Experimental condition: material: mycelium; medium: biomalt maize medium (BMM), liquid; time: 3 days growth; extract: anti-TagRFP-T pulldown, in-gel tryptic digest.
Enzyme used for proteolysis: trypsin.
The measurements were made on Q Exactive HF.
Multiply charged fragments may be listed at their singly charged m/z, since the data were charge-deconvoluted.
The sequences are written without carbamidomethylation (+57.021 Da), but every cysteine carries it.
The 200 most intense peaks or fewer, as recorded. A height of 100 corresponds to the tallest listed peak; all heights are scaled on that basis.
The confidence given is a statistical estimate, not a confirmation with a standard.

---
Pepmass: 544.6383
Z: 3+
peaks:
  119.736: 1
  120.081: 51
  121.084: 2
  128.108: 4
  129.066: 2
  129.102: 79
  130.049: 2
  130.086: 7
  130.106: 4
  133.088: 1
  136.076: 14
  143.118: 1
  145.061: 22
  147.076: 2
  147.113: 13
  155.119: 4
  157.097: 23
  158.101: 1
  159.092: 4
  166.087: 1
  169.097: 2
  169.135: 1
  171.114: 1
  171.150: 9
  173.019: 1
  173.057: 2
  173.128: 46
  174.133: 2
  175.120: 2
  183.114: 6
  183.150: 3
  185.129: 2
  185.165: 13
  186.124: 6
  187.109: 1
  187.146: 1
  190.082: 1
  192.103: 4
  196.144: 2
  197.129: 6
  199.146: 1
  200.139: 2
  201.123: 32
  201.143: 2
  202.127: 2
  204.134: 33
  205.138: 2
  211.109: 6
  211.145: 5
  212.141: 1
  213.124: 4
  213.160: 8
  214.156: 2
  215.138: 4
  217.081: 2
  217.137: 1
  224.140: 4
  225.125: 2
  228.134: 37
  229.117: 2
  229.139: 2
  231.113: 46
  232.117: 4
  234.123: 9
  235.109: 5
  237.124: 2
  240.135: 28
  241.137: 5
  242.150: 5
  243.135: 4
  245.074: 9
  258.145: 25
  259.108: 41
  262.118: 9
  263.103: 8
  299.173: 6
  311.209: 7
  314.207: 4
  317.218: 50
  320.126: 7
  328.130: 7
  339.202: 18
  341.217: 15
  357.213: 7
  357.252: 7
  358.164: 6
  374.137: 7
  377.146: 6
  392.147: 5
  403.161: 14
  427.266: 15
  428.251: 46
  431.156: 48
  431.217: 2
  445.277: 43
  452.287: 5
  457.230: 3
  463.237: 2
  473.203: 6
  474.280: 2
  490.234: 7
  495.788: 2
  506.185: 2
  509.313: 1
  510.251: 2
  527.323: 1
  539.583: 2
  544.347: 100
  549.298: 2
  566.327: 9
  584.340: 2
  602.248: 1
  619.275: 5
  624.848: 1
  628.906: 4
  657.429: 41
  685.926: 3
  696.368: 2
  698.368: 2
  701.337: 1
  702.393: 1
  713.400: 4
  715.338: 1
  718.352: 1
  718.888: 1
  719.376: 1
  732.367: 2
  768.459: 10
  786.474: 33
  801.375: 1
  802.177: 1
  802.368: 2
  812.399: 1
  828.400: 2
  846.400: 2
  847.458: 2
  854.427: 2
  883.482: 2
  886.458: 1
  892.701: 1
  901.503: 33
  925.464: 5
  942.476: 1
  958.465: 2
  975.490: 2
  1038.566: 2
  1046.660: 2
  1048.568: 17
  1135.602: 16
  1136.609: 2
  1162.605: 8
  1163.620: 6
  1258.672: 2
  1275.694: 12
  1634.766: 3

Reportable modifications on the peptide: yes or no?
Negative.

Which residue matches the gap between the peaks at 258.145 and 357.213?
They sit 99.068 apart, and that matches valine (V) (residue mass 99.068).

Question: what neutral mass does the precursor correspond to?
Multiplying (m/z − 1.00728) by 3 gives a neutral mass of 1630.893 Da.

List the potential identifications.
GVTVLNFDELVQLGK
How sure: 99%
Could also be: nothing close

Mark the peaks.
147.113: y1
204.134: y2
317.218: y3
445.277: y4
657.429: y6
786.474: y7
901.503: y8
1048.568: y9
1162.605: y10
1275.694: y11
157.097: b2
258.145: b3
357.213: b4
584.340: b6
130.086: y1-NH3
186.124: y2-H2O
187.109: y2-NH3
427.266: y4-H2O
428.251: y4-NH3
527.323: y5-NH3
768.459: y7-H2O
883.482: y8-H2O
1258.672: y11-NH3
240.135: b3-H2O
339.202: b4-H2O
452.287: b5-H2O
566.327: b6-H2O
713.400: b7-H2O
129.102: a2
143.118: int(LG-CO)
171.114: int(LG)
173.128: int(VT-CO)
183.114: int(VT-H2O)
185.165: int(VL-CO)
200.139: int(LN-CO)
201.123: int(VT)
213.160: int(VL)
214.156: int(QL-CO)
215.138: int(EL-CO)
225.125: int(EL-H2O)
228.134: int(LN)
234.123: int(NF-CO)
235.109: int(FD-CO)
242.150: int(QL)
243.135: int(EL)
262.118: int(NF)
263.103: int(FD)
299.173: int(QLG)
314.207: int(TVL)
341.217: int(LVQ)
374.137: int(FDE-H2O)
377.146: int(NFD)
392.147: int(FDE)
457.230: int(DELV)
506.185: int(NFDE)
120.081: immonium F
121.084: immonium F M+1
130.106: a2 M+1
158.101: b2 M+1
174.133: int(VT-CO) M+1
202.127: int(VT) M+1
205.138: y2 M+1
229.139: int(LN) M+1
241.137: b3-H2O M+1

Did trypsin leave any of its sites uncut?
Count: 0.

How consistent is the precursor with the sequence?
Error in ppm: 0.0 (calculated m/z 544.6383).